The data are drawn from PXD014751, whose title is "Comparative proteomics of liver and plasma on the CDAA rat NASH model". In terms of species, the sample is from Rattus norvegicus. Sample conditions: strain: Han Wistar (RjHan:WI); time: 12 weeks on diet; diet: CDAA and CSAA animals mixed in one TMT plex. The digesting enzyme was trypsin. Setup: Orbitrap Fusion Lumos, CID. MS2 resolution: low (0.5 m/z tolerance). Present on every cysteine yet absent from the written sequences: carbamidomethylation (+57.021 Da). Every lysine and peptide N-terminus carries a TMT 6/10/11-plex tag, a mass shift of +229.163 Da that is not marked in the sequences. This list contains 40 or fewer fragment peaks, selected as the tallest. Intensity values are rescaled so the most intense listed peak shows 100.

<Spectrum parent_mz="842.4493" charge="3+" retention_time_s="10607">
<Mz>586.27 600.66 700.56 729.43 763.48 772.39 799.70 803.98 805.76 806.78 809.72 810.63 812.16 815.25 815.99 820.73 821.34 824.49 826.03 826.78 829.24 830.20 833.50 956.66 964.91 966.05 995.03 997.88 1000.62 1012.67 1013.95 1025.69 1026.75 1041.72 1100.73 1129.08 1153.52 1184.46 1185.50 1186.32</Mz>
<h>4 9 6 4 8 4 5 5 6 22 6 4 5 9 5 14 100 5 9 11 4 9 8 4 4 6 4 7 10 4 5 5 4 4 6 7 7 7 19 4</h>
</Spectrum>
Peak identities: 1012.67 = y7; 586.27 = b3; 600.66 = b9²⁺; 1100.73 = b16²⁺; 1129.08 = b17²⁺; 1185.50 = b18²⁺
Suggested sequence: QDLPNAM[Oxidation]NAAEITDKLGLH
Confidence: moderate
Other contenders: -
Neutral mass: 2524.326 Da